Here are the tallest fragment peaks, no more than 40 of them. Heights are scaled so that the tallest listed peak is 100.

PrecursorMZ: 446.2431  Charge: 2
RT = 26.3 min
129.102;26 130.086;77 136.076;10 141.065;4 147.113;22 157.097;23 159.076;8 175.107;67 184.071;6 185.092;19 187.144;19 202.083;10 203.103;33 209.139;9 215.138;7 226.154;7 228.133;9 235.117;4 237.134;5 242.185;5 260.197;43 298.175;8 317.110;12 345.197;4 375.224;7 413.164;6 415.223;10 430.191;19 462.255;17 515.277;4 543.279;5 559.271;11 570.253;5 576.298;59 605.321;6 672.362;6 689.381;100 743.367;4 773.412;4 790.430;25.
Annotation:
mz,ion
147.11,y1
260.20,y2
375.22,y3
462.26,y4
576.30,y5
689.38,y6
345.20,y6^2
790.43,y7
203.10,b2
129.10,y1-H2O
130.09,y1-NH3
242.19,y2-H2O
559.27,y5-NH3
672.36,y6-NH3
185.09,b2-H2O
298.18,b3-H2O
175.11,a2
184.07,NS-H2O internal
187.14,TL-CO internal
202.08,NS internal
215.14,TL internal
228.13,LN internal
317.11,NSD internal
430.19,LNSD internal
Peptide candidates:
* TTLNSDLK [confident, 99%]
Mods: none
Theoretical neutral mass: 890.4709 Da
Precursor mass error: +0.8 ppm
Share of listed intensity explained: 84%
Precursor neutral mass: 890.472 Da
Cleavage: one end was not made by the enzyme
Order not fixed by the main ion series: none

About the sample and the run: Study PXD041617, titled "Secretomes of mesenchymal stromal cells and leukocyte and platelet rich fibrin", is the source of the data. This sample is of Homo sapiens origin. Sample conditions: material: L-PRF conditioned medium; extract: conditioned medium, 3 kDa ultrafiltration. Proteins were proteolysed with trypsin. Setup: LTQ Orbitrap Elite, HCD.